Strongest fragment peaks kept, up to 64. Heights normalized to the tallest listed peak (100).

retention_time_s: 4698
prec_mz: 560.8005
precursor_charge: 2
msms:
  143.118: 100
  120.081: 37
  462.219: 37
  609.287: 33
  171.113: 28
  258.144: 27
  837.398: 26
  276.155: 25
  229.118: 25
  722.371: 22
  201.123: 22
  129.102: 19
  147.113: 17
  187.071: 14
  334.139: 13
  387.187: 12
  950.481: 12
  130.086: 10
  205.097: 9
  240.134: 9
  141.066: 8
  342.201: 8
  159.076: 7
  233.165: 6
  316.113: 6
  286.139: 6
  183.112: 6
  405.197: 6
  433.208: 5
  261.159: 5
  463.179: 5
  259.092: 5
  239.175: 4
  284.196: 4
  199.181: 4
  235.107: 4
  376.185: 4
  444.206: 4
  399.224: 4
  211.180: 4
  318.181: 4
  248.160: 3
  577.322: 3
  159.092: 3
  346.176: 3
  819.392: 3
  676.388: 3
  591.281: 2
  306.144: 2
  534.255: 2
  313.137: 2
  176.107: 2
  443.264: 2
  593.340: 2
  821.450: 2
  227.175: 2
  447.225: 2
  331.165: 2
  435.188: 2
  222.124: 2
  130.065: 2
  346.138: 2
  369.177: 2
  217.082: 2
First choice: GLLDLFGEEK (99%)
Mods: none | Formula: C51H81N11O17 | Monoisotopic mass: 1119.5812 Da | Share of listed intensity explained: 87% | Bond coverage: 8 of 9 | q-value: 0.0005 | Protein match: ABC transporter, periplasmic substrate-binding protein (TDE_0386, Q73QQ7) | Location: 180-189
Matched peaks:
143.12  a2+
120.08  immonium F
462.22  y4+
609.29  y5+
171.11  b2+
258.14  y2-H2O+
837.40  y7+
276.16  y2+
229.12  int(LD)
722.37  y6+
201.12  int(LD-CO)
129.10  y1-H2O+
147.11  y1+
187.07  int(GE)
334.14  int(FGE)
387.19  y3-H2O+
950.48  y8+
130.09  y1-NH3+
205.10  int(FG)
342.20  int(LLD)
159.08  int(GE-CO)
233.17  int(LF-CO)
316.11  int(GEE)
405.20  y3+
433.21  int(DLFG)
261.16  int(LF)
463.18  int(FGEE)
259.09  int(EE)
284.20  b3+
199.18  int(LL-CO)
376.19  int(DLF)
444.21  y4-H2O+
399.22  b4+
318.18  int(LFG)
819.39  y7-H2O+
591.28  y5-H2O+
227.18  int(LL)
447.23  int(LFGE)

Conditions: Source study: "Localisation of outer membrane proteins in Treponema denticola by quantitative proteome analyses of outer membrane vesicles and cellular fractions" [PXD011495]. This sample is of Treponema denticola ATCC 35405 origin. Experimental condition: strain: ATCC 35405. Enzyme used for proteolysis: trypsin. Instrument: Q Exactive.